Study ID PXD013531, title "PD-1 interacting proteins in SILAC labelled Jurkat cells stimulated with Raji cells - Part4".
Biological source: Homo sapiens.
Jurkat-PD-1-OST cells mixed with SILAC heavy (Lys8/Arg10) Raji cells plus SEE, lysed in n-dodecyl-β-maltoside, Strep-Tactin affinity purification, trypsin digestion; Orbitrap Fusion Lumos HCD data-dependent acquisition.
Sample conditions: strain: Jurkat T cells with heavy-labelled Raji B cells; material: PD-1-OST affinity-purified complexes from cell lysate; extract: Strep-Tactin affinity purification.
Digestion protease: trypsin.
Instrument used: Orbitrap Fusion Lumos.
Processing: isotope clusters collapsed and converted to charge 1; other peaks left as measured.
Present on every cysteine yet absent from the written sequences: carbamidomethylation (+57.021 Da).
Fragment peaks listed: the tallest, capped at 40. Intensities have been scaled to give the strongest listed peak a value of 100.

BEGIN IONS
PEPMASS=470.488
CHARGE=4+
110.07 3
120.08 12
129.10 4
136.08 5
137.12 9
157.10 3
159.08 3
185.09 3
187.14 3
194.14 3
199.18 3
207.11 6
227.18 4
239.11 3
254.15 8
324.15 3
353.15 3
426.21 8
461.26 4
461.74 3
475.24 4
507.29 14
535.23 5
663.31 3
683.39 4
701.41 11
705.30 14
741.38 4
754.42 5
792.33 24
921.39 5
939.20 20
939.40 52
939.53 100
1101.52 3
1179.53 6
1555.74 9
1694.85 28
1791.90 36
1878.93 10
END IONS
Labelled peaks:
m/z 1791.90: y(16)
m/z 1694.85: y(15)
m/z 507.29: y(4)
m/z 1878.93: precursor
m/z 254.15: y(4)²⁺
m/z 1179.53: b(11)
m/z 157.10: y(2)²⁺
m/z 185.09: b(2)
Interpretation: SPGTR[Label:13C(6)15N(4)]PEDEAEGK[Label:13C(6)15N(2)]PPQR[Label:13C(6)15N(4)]
Reliability: 0.35
Observed mass: 1877.923 Da